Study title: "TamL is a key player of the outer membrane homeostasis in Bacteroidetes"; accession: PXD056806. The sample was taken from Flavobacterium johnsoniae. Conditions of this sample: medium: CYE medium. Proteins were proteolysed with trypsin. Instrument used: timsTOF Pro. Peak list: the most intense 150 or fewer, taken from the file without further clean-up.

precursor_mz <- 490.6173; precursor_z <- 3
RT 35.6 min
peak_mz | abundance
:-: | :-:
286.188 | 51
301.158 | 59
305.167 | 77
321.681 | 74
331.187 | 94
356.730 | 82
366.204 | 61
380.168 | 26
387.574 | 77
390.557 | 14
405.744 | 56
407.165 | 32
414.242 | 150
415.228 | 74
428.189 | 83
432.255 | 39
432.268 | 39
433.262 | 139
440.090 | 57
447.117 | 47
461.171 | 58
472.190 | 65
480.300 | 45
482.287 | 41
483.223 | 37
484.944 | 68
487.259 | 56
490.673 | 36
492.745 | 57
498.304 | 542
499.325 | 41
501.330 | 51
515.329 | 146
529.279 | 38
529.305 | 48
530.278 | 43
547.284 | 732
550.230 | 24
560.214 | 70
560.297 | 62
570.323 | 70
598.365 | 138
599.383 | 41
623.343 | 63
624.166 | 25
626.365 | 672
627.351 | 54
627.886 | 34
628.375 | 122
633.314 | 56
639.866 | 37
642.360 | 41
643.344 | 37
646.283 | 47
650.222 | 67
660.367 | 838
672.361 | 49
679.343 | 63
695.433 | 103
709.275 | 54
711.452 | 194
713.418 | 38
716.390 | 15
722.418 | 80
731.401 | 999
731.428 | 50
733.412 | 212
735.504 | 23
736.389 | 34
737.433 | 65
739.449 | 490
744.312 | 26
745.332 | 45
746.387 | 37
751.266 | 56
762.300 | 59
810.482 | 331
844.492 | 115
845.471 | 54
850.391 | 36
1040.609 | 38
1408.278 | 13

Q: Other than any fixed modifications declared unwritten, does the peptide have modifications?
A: No, nothing to report.

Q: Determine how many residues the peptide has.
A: Peptide length = 12 residues.

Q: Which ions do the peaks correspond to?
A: 432.26 y3+ | 547.28 y4+ | 660.37 y5+ | 731.40 y6+ | 366.20 y6++ | 844.49 y7+ | 498.30 b4+ | 626.37 b5+ | 739.45 b6+ | 810.48 b7+ | 405.74 b7++ | 286.19 y2-NH3+ | 414.24 y3-H2O+ | 415.23 y3-NH3+ | 529.28 y4-H2O+ | 642.36 y5-H2O+ | 643.34 y5-NH3+ | 321.68 y5-H2O++ | 305.17 b5-NH3++ | 722.42 b6-NH3+ | 598.37 a5+ | 711.45 a6+ | 484.94 prec-NH3+++

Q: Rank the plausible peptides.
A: VRIEQLAIDEKR, probability 0.99

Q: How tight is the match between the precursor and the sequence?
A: -4.1 ppm, based on a calculated m/z of 490.6193.

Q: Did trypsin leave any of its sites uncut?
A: 2 missed, following R2 and K11.